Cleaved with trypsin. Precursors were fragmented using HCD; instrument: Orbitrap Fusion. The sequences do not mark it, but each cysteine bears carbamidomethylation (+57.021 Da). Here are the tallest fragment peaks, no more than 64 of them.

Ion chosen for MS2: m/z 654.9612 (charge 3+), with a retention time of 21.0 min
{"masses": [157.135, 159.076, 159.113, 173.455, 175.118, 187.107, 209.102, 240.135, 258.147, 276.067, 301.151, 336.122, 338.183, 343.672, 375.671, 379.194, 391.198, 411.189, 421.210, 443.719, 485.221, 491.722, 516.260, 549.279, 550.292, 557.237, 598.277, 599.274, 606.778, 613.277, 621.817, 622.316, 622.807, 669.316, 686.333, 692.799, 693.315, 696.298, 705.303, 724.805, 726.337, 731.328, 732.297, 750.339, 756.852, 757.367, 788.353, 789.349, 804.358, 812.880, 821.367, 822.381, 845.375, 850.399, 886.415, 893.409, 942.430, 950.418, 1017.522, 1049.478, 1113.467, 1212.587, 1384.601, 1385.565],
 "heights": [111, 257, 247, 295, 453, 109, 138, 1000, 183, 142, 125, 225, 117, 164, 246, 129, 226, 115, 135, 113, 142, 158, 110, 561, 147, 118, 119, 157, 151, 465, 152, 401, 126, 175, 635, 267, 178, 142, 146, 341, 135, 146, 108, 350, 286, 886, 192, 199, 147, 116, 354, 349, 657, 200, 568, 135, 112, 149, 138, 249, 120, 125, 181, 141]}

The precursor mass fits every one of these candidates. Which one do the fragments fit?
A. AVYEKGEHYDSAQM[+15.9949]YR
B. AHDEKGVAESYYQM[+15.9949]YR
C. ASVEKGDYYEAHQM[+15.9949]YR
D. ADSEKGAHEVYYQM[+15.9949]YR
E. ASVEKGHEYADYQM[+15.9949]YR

Option: C; peptide: ASVEKGDYYEAHQM[+15.9949]YR. The counts of b and y ions that match are 4 for A, 5 for B, 16 for C, 5 for D and 8 for E.

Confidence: confident, 99%
Peak labels:
159.076: b2
175.118: y1
240.135: b3-H2O
258.147: b3
301.151: internal-KGD
336.122: internal-GDY
338.183: y2
343.672: y5-CH4SO 2+
375.671: y5 2+
379.194: y6-CH4SO 2+
411.189: y6 2+
485.221: y3
549.279: y4-CH4SO
557.237: y8 2+
598.277: b11-H2O 2+
613.277: y4
669.316: b7-H2O
686.333: y5-CH4SO
692.799: y11-CH4SO 2+
696.298: y10 2+
724.805: y11 2+
731.328: b13-NH3 2+
750.339: y5
804.358: y6-NH3
821.367: y6
850.399: b8
886.415: y7-CH4SO
950.418: y7
1049.478: y8-CH4SO
1113.467: y8
1384.601: y11-CH4SO